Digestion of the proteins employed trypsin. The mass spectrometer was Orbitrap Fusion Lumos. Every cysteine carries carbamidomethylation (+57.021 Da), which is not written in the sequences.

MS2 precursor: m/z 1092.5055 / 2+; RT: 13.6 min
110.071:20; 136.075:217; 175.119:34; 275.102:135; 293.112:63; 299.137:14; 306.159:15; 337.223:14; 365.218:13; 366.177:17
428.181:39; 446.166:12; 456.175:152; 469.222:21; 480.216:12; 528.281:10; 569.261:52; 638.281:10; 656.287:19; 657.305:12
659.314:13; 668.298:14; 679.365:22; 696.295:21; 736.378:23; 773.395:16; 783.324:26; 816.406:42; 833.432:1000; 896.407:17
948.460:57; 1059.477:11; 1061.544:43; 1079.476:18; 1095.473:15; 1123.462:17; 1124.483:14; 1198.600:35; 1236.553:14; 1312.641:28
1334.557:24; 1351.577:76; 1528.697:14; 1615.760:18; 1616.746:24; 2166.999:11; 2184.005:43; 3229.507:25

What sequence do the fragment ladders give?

A neutral mass of 2182.996 Da follows from the precursor at m/z 1092.5055 with charge 2+.

We read the y series from the C-terminus, starting from water plus a proton (19.018):
y1 175.119: +156.101 = R
y2 306.159: +131.040 = M
y3 469.222: +163.063 = Y
y5 679.365: +210.143 = possibly L/I + P (order not shown)
y6 736.378: +57.013 = G
y7 833.432: +97.054 = P
y8 948.460: +115.028 = D
y9 1061.544: +113.084 = L/I
y10 1198.600: +137.056 = H
y11 1312.641: +114.041 = N
y? 1615.760: +303.119 = possibly M(+15.99) + R (order not shown)
End of the y ladder to MH+: 568.24 = a gap of unknown composition

b ions: N-terminus first, starting mass one proton (1.007):
b2 293.112: +292.105 = possibly E + Y (order not shown)
b3 456.175: +163.063 = Y
b4 569.261: +113.086 = L/I
b5 656.287: +87.026 = S
b? 1123.462: +467.175 = a gap of unknown composition
b? 1236.553: +113.091 = L/I
b? 1351.577: +115.024 = D

The complement of y 1312.641 lies 216.08 from b 656.287: possibly D + T, or E + S (order not shown)

These singly charged ions give only part of the sequence: {292.105}YLS{216.08}NHLDPG{210.143}YMR. Each L may be isoleucine.

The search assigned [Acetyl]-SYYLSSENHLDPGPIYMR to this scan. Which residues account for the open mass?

292.105 Da is [Acetyl]-SY, whose residues add up to 292.106.
216.08 Da is SE, whose residues add up to 216.075.
210.143 Da is PI, whose residues add up to 210.137.
Total: 2182.999 Da calculated, 2182.996 Da from the precursor.

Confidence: very strong, 99%
Annotation:
* 833.432 = y7
* 136.075 = immonium Y
* 456.175 = b3
* 275.102 = b2-H2O
* 1351.577 = b11
* 293.112 = b2
* 948.460 = y8
* 569.261 = b4
* 2184.005 = p
* 1061.544 = y9
* 816.406 = y7-NH3
* 428.181 = a3
* 1198.600 = y10
* 175.119 = y1
* 1312.641 = y11
* 1334.557 = b11-NH3
* 736.378 = y6
* 679.365 = y5
* 469.222 = y3
* 110.071 = immonium H
* 656.287 = b5
* 1615.760 = y14
* 1123.462 = b9
* 366.177 = int. HLD
* 306.159 = y2
* 1095.473 = a9
* 1236.553 = b10
* 365.218 = int. PGPI
* 480.216 = int. NHLD
* 528.281 = int. PGPIY
* 638.281 = b5-H2O